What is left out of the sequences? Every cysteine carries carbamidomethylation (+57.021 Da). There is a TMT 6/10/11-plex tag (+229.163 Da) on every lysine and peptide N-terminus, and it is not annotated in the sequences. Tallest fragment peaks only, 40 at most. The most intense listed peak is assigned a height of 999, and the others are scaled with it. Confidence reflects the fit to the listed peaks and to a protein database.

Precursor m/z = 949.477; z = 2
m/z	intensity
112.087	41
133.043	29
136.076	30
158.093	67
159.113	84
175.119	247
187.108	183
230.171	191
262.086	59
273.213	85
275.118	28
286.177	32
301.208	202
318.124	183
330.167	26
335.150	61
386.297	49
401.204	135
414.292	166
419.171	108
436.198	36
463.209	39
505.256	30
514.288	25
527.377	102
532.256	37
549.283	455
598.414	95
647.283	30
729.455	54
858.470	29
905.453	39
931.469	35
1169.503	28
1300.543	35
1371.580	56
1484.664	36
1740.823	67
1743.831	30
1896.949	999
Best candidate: ALLAMYTNQAEQCR (almost certain)
Modifications: only the fixed ones | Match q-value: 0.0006 | Protein match: Signal recognition particle subunit SRP72 (SRP72, O76094) | Measured neutral mass: 1896.939 Da | Order not shown by the fragments: Y6-E11
Assigned peaks:
112.087	41	imm R-NH3
133.043	29	imm C(cam)
136.076	30	imm Y
158.093	67	y1-NH3
159.113	84	n/a
175.119	247	y1
187.108	183	n/a
230.171	191	tag ion
262.086	59	n/a
273.213	85	a1
275.118	28	n/a
286.177	32	n/a
301.208	202	b1
318.124	183	y2-NH3
330.167	26	n/a
335.150	61	y2
386.297	49	a2
401.204	135	n/a
414.292	166	b2
419.171	108	n/a
436.198	36	n/a
463.209	39	y3
505.256	30	n/a
514.288	25	n/a
527.377	102	b3
532.256	37	n/a
549.283	455	n/a
598.414	95	b4
647.283	30	n/a
729.455	54	b5
858.470	29	n/a
905.453	39	n/a
931.469	35	n/a
1169.503	28	y9
1300.543	35	y10
1371.580	56	y11
1484.664	36	y12
1740.823	67	n/a
1743.831	30	n/a
1896.949	999	n/a

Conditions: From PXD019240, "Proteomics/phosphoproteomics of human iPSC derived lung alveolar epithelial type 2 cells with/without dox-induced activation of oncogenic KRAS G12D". The biological source of the sample is Homo sapiens. Sample conditions: strain: iPSC line with NKX2-1 GFP and SFTPC tdTomato reporters; material: iPSC-derived alveolar epithelial type 2 cells; genotype: doxycycline-inducible KRAS G12D in AAVS1; extract: whole proteome; tmt mix: doxycycline vs vehicle. Digestion was done with trypsin. MS used: Q Exactive HF-X. Charge deconvolution was applied to those fragments whose charge was readable.